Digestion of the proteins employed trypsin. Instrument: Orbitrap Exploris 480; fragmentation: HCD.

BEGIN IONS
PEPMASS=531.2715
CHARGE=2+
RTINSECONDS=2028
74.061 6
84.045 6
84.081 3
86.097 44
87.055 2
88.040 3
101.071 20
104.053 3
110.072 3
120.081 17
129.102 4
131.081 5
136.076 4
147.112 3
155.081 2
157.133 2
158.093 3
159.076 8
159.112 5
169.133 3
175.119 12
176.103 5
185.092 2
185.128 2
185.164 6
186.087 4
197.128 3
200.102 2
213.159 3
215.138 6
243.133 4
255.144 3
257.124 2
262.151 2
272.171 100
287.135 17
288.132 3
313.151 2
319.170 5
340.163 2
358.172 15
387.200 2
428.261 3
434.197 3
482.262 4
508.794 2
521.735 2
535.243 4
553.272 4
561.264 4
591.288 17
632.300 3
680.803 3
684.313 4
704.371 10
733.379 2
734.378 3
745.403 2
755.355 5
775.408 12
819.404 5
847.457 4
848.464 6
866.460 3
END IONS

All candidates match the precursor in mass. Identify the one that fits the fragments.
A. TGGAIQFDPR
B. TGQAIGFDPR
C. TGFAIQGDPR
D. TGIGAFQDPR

B - TGQAIGFDPR.

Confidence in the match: high, 99%
Peak labels: 74.061 [a1] | 84.045 [immonium Q-NH3] | 86.097 [immonium L/I] | 88.040 [immonium D] | 101.071 [immonium Q] | 120.081 [immonium F] | 131.081 [a2] | 157.133 [int(AI-CO)] | 158.093 [y1-NH3] | 159.076 [b2] | 175.119 [y1] | 185.128 [int(AI)] | 186.087 [int(GQ)] | 200.102 [int(QA)] | 255.144 [y2-NH3] | 257.124 [int(GQA)] | 272.171 [y2] | 287.135 [b3] | 340.163 [b4-H2O] | 358.172 [b4] | 387.200 [y3] | 591.288 [y5] | 704.371 [y6] | 775.408 [y7]